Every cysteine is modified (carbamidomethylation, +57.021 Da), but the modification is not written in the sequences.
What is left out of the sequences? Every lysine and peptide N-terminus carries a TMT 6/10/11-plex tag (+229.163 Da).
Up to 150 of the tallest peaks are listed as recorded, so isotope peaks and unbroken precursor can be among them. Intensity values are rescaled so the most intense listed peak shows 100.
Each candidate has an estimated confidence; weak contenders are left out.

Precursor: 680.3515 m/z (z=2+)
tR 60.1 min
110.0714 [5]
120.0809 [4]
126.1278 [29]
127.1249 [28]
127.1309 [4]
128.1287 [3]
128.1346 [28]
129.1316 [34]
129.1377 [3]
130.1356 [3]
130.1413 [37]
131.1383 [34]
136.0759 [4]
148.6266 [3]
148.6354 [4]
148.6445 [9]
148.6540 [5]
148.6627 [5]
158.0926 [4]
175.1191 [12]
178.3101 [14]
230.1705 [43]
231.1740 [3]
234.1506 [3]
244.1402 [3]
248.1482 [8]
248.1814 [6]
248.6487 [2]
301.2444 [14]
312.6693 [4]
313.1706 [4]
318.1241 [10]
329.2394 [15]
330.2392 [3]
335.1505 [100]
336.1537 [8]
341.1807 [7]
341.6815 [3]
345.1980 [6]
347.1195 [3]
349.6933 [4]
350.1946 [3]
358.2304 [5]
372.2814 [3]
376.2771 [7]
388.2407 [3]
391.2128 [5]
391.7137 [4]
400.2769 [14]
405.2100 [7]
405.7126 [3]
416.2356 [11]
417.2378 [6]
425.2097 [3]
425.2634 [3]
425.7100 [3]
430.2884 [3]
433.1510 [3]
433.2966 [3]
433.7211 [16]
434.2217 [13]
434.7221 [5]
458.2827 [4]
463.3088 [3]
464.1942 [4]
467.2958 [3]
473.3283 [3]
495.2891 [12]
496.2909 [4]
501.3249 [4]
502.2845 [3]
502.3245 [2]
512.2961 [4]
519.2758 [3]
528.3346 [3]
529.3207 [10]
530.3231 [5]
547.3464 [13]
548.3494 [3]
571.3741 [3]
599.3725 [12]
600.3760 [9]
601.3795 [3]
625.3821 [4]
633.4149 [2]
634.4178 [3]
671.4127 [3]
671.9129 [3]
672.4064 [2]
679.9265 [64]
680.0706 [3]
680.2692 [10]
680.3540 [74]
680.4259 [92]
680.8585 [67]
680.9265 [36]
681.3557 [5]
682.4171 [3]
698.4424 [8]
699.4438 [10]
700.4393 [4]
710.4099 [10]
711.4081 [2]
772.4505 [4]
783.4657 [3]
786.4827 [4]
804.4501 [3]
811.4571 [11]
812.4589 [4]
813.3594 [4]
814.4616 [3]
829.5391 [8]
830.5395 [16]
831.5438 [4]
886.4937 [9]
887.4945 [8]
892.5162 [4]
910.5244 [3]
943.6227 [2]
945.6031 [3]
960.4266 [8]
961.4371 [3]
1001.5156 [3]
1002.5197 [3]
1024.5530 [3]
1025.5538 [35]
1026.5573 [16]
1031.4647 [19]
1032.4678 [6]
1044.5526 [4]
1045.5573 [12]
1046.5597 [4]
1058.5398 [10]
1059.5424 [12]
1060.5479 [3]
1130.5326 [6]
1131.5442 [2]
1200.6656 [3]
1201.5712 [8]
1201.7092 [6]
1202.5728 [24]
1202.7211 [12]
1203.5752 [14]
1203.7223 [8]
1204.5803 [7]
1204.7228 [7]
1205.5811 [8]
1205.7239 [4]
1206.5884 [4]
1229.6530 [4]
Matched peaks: 120.0809 (imm. F), 126.1278 (reporter), 127.1249 (reporter), 127.1309 (reporter), 128.1287 (reporter), 128.1346 (reporter), 129.1316 (reporter), 129.1377 (reporter), 130.1356 (reporter), 130.1413 (reporter), 131.1383 (reporter), 136.0759 (imm. Y), 158.0926 (y1-NH3), 175.1191 (y1), 230.1705 (whole tag), 231.1740 (whole tag M+1), 301.2444 (a1), 318.1241 (y2-NH3), 329.2394 (b1), 330.2392 (b1 M+1), 335.1505 (y2), 336.1537 (y2 M+1), 372.2814 (a2), 400.2769 (b2), 433.1510 (y3-NH3), 547.3464 (b3), 548.3494 (b3 M+1), 680.3540 (precursor++), 680.8585 (precursor++ M+1), 681.3557 (precursor++ M+2), 682.4171 (a4), 710.4099 (b4), 711.4081 (b4 M+1), 783.4657 (a5), 811.4571 (b5), 812.4589 (b5 M+1), 813.3594 (y6), 892.5162 (b6-H2O), 910.5244 (b6), 960.4266 (y7), 961.4371 (y7 M+1), 1025.5538 (b7), 1026.5573 (b7 M+1), 1031.4647 (y8), 1032.4678 (y8 M+1)
Possible sequences:
#1 VAFYTVDCR - 99%
Chemical formula: C58[13C]4H95N14[15N]O17S
Calculated mass: 1358.6856 Da
Error: +2.1 ppm
Explained intensity: 49%
Precursor neutral mass: 1358.688 Da
Order not shown by the fragments: none

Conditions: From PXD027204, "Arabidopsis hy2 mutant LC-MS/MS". Origin (species): Arabidopsis thaliana. The sample: strain: Col-4; material: seedlings; genotype: wild type; medium: half-strength Murashige and Skoog, 1% sucrose, agar; fraction: 5. The peptides result from digestion with trypsin. Spectra were acquired by HCD fragmentation; the instrument was Orbitrap Fusion Lumos.